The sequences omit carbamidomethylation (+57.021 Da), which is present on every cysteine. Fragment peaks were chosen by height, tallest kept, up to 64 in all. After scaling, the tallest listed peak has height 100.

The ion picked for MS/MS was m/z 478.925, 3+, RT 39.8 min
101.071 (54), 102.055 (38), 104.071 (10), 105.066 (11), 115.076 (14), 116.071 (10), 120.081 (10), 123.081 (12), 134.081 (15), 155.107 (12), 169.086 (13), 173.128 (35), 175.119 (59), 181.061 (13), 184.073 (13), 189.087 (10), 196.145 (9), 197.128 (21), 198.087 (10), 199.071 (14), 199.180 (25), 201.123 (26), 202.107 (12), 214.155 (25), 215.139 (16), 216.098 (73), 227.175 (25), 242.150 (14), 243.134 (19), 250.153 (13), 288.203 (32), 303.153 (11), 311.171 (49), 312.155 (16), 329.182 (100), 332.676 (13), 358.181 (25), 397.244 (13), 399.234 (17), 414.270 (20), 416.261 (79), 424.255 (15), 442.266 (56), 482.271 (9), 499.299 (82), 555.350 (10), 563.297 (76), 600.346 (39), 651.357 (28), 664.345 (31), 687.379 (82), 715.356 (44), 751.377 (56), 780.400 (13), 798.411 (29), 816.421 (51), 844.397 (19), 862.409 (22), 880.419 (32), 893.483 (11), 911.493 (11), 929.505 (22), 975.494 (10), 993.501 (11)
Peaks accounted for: 175.119 = y1; 288.203 = y2; 416.261 = y3; 563.297 = y4; 664.345 = y5; 332.676 = y5++; 751.377 = y6; 880.419 = y7; 993.501 = y8; 201.123 = b2; 329.182 = b3; 442.266 = b4; 555.350 = b5; 399.234 = y3-NH3; 499.299 = y4-CH4SO; 600.346 = y5-CH4SO; 687.379 = y6-CH4SO; 816.421 = y7-CH4SO; 862.409 = y7-H2O; 929.505 = y8-CH4SO; 975.494 = y8-H2O; 311.171 = b3-H2O; 312.155 = b3-NH3; 424.255 = b4-H2O; 173.128 = a2; 414.270 = a4; 189.087 = int(ST); 198.087 = int(SQ-H2O); 199.180 = int(LL-CO); 214.155 = int(QL-CO); 215.139 = int(LE-CO); 216.098 = int(SQ); 227.175 = int(LL); 242.150 = int(QL); 243.134 = int(LE); 101.071 = Imm-Q; 102.055 = Imm-E
Top candidate: LSQLLESTM[Oxidation]QIR
Confidence in the match: near certain
Mods: oxidation on M9
Chemical formula: C60H107N17O21S
Matched intensity: 76%
Backbone bonds with an ion: 10 of 11
Measured neutral mass: 1433.753 Da
Stretches of unproven order: L1-S2

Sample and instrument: A palaeoproteomic workflow was tested on laboratory paint reconstructions (mock-ups with egg or animal glue binders and various pigments, sampled as large and small samples) and then applied to micro-samples from a 15th-century panel painting to identify proteinaceous binders and their species of origin. This run is the large sample from paint mock-up C. Sample conditions: material: paint reconstruction (mock-up). Digestion enzyme: trypsin. Fragmentation = HCD.